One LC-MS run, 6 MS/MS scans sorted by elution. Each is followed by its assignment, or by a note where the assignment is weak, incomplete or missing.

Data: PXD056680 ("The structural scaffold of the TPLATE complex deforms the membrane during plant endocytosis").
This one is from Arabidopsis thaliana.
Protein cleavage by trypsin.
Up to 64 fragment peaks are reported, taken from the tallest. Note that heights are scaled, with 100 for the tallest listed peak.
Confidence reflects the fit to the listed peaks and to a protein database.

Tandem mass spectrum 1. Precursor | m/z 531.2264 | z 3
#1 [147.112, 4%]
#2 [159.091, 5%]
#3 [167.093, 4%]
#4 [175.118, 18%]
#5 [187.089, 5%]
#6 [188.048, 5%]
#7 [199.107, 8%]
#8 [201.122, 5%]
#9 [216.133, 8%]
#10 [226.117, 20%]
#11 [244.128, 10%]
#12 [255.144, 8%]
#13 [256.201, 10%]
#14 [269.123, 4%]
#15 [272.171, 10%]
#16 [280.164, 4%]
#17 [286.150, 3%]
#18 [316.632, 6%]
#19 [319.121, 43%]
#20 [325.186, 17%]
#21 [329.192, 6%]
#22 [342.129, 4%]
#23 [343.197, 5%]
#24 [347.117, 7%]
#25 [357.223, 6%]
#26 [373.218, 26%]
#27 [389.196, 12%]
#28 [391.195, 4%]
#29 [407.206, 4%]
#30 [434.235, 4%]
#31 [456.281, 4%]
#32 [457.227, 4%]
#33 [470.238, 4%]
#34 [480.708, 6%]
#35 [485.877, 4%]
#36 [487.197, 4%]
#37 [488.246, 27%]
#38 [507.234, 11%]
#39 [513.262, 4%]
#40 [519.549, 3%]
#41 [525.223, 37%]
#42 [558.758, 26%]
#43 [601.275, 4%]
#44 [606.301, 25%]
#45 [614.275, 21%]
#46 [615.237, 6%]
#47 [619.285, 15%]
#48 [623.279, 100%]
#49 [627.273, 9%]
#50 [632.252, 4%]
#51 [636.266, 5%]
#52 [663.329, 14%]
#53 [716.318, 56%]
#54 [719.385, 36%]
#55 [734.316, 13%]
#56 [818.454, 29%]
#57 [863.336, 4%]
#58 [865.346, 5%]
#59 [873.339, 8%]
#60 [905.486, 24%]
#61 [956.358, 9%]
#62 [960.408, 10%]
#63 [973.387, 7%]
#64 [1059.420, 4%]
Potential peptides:
- C(+57.02)WERPEDMDTPR | 99%
Bonds covered: 10 of 11
Precursor neutral mass: 1590.657 Da
Annotated peaks: 159.091 = imm. W | 175.118 = y1+ | 199.107 = TP internal | 255.144 = y2-NH3+ | 272.171 = y2+ | 286.150 = ER internal | 316.632 = b4++ | 319.121 = a2+ | 342.129 = PED internal | 347.117 = b2+ | 373.218 = y3+ | 470.238 = y4-H2O+ | 480.708 = y8++ | 487.197 = b7++ | 488.246 = y4+ | 525.223 = precursor-H2O+++ | 558.758 = y9++ | 601.275 = y5-H2O+ | 614.275 = y10-H2O++ | 615.237 = b4-NH3+ | 619.285 = y5+ | 623.279 = y10++ | 716.318 = y11++ | 734.316 = y6+ | 956.358 = b7-NH3+ | 960.408 = y8+ | 973.387 = b7+

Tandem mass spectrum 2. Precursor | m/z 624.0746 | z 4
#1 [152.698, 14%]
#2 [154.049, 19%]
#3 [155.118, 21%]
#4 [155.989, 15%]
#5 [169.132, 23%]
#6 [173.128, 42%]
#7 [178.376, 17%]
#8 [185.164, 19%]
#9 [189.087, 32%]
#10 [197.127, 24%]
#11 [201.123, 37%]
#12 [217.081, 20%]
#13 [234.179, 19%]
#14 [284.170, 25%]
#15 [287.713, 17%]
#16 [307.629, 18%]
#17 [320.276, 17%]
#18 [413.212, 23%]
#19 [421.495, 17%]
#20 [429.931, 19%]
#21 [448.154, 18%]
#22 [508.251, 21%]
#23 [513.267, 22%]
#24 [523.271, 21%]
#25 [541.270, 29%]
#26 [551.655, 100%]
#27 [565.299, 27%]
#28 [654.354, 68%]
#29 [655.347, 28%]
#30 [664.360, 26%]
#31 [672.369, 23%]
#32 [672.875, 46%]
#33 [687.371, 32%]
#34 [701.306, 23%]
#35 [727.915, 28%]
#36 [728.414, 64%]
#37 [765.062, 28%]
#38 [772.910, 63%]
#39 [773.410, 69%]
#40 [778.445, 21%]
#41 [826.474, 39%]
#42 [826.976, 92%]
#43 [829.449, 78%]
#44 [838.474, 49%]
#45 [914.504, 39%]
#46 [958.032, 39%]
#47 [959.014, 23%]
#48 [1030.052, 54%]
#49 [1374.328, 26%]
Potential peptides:
- LSSM(+15.99)GSSGILAEHQLQALLQEHK | 99%
Bonds covered: 11 of 22
Precursor neutral mass: 2492.269 Da
Annotated peaks: 173.128 = a2+ | 201.123 = b2+ | 284.170 = y2+ | 413.212 = y3+ | 508.251 = EHQL internal | 541.270 = y4+ | 654.354 = y5+ | 664.360 = y11-NH3++ | 672.875 = y11++ | 765.062 = y21+++ | 772.910 = y13++ | 773.410 = y13++ isotope | 829.449 = y14++ | 838.474 = y7+ | 914.504 = y16++ | 1030.052 = y19++

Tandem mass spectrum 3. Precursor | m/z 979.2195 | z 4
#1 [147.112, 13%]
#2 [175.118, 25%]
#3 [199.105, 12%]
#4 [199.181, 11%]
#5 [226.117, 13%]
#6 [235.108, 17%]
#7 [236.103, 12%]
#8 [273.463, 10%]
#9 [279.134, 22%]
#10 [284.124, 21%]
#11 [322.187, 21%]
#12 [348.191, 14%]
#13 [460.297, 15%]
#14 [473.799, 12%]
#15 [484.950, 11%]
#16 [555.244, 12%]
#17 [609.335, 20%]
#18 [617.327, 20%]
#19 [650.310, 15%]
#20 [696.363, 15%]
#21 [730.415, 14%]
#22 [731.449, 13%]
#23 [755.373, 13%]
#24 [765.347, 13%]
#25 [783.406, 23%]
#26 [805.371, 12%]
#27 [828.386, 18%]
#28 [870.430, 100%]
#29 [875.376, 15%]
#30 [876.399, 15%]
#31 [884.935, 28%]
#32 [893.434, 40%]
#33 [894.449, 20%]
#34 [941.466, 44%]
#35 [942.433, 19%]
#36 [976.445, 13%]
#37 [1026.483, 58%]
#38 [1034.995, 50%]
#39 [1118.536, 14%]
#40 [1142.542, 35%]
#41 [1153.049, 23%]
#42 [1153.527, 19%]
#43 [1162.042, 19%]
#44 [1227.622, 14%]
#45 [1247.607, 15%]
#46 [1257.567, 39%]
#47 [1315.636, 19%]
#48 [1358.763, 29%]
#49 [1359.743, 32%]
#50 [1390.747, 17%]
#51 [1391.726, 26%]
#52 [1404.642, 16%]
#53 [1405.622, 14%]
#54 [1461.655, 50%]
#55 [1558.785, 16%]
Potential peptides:
- QQQHQQNPNLVGHYLPGEPSSIGFDSNASSSSSLFR | 90%
Bonds covered: 16 of 35
Precursor neutral mass: 3912.849 Da
Annotated peaks: 175.118 = y1+ | 284.124 = PGE internal | 322.187 = y2+ | 348.191 = SLF internal | 609.335 = y5+ | 650.310 = b5+ | 696.363 = y6+ | 755.373 = b13++ | 783.406 = y7+ | 828.386 = b14-NH3++ | 870.430 = y8+ | 875.376 = b7-NH3+ | 884.935 = b15-NH3++ | 893.434 = b15++ | 941.466 = y9+ | 1026.483 = b18-NH3++ | 1034.995 = b18++ | 1118.536 = b20-NH3++ | 1142.542 = y11+ | 1162.042 = b21-NH3++ | 1257.567 = y12+ | 1315.636 = b11+ | 1404.642 = y13+ | 1461.655 = y14+

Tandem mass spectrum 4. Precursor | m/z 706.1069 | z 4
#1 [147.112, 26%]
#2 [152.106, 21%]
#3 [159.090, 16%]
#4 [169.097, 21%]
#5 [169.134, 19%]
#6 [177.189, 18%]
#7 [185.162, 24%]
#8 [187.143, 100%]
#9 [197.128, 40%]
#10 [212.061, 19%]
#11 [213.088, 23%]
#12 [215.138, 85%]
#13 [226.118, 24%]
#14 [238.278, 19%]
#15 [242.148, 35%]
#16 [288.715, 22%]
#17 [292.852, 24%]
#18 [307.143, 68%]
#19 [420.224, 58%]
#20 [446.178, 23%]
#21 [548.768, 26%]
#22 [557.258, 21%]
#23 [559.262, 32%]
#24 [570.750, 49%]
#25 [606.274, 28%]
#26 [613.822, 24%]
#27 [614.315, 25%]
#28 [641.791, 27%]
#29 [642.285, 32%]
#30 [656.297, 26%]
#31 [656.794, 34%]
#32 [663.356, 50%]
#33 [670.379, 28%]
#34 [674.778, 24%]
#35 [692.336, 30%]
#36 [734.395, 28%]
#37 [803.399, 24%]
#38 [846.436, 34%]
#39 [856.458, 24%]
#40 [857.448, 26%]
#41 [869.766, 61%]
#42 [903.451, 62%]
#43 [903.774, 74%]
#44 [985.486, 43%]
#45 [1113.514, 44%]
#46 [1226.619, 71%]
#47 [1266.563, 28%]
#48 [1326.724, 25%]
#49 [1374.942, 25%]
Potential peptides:
- LTAEETEHMALQAAVLQEWHILC(+57.02)K | 99%
Bonds covered: 12 of 23
Precursor neutral mass: 2820.398 Da
Annotated peaks: 147.112 = y1+ | 159.090 = imm. W | 187.143 = a2+ | 197.128 = b2-H2O+ | 215.138 = b2+ | 242.148 = LQ internal | 307.143 = y2+ | 420.224 = y3+ | 548.768 = y8-NH3++ | 557.258 = b10++ | 613.822 = y9++ | 663.356 = y10++ | 670.379 = y5+ | 734.395 = y12++ | 846.436 = y14-NH3++ | 856.458 = y6+ | 869.766 = y22+++ | 903.451 = y23+++ | 985.486 = y7+ | 1226.619 = y9+

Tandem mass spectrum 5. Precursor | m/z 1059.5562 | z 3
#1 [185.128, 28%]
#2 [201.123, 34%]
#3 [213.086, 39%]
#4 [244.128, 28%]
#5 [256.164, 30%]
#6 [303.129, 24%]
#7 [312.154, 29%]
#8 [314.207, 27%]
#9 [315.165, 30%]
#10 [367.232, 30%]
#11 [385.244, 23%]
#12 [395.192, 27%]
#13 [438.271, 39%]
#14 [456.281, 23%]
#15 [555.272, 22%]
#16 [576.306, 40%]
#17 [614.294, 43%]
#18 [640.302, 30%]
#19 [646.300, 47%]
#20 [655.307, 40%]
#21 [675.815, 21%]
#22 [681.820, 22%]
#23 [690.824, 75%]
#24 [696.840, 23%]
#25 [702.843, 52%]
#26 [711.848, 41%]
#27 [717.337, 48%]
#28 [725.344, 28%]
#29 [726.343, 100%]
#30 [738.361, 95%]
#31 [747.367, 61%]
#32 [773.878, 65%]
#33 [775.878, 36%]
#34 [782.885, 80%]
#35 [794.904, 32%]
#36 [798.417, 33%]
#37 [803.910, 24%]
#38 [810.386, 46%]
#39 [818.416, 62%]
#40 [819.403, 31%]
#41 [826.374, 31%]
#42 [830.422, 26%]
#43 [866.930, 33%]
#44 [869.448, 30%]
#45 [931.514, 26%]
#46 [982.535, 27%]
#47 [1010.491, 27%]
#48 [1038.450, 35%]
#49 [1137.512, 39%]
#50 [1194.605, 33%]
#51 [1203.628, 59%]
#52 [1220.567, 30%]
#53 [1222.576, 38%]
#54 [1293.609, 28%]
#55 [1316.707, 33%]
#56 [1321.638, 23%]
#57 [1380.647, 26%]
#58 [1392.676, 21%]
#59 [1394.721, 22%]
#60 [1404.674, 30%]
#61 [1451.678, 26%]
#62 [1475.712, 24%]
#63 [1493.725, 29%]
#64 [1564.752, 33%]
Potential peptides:
- SNTIAFDEDVPLFALNLINSAIELGGSSIR | 60%
Precursor neutral mass: 3175.647 Da
Annotated peaks: 303.129 = b3+ | 576.306 = y6+ | 931.514 = y9+ | 1203.628 = y12+ | 1316.707 = y13+

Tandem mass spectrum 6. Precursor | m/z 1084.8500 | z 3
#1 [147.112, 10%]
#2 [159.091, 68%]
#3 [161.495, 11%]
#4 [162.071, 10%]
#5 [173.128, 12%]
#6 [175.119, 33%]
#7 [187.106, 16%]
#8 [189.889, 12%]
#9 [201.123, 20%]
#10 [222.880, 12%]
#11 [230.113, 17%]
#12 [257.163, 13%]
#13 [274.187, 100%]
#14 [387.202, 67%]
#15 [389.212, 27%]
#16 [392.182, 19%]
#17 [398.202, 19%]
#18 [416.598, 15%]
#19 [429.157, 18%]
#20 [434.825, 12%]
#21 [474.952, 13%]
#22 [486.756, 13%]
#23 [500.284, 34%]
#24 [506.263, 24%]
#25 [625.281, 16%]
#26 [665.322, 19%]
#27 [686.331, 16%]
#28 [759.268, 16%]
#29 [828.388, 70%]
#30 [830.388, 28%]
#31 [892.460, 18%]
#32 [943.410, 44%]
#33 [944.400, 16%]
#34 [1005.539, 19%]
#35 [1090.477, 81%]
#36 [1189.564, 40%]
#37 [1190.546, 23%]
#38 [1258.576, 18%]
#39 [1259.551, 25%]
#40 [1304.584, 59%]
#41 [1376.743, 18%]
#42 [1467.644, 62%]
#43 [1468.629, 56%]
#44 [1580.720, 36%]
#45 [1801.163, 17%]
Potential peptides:
- SLWLQDSPSEDITSILYDVFDYFEDVR | 99%
Bonds covered: 16 of 26
Precursor neutral mass: 3251.528 Da
Annotated peaks: 159.091 = imm. W | 173.128 = a2+ | 175.119 = y1+ | 201.123 = b2+ | 257.163 = y2-NH3+ | 274.187 = y2+ | 387.202 = b3+ | 389.212 = y3+ | 392.182 = LYD internal | 500.284 = b4+ | 665.322 = y5+ | 828.388 = y6+ | 830.388 = b7+ | 943.410 = y7+ | 1090.477 = y8+ | 1189.564 = y9+ | 1258.576 = b11+ | 1304.584 = y10+ | 1467.644 = y11+ | 1580.720 = y12+